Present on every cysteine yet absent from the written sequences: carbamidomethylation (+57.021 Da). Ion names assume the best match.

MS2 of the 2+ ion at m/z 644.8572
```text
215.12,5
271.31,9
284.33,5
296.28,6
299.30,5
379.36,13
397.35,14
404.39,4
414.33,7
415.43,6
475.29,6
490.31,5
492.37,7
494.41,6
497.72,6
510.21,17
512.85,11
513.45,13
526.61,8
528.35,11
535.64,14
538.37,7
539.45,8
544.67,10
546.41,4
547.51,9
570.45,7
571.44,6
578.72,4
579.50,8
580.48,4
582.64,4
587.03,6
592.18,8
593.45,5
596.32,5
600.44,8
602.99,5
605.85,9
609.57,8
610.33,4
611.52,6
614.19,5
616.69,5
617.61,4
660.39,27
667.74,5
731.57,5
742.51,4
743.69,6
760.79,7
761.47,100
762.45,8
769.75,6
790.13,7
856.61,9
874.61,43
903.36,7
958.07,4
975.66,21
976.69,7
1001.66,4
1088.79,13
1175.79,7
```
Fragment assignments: {"y4": 404.39, "y5 +A": 475.29, "y6 +A": 546.41, "y7 +N": 660.39, "y8 +T": 761.47, "y9 +I": 874.61, "y10 +T": 975.66, "y11 +L": 1088.79, "y12 +S": 1175.79, "y3-H2O": 271.31, "y9-H2O": 856.61, "y12-H2O++": 579.50, "b3-H2O": 296.28, "b4-H2O": 397.35, "b6-H2O": 611.52, "b5 or y6-H2O": 528.35, "y8 isotope": 762.45, "y10 isotope": 976.69}
Hits:
1. ISLTITNAADAAK (0.99)
Modified residues: none | Molecular formula: C55H97N15O20 | Theoretical neutral mass: 1287.7034 Da | Explained intensity: 49% | Bonds covered: 9 of 12 | From protein: Kismet, isoform C (kis, B7Z002) | Species: Drosophila melanogaster | Residues whose order the peaks leave open: D10-K13

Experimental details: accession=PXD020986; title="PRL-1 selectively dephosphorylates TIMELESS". Derived from Drosophila melanogaster. Recorded for this sample: strain: S2; material: cells, immunoprecipitated gel band. The peptides result from digestion with trypsin. Spectra from LTQ Orbitrap Elite, fragmentation method CID. Fragment masses are of low resolution, good to about 0.5 m/z.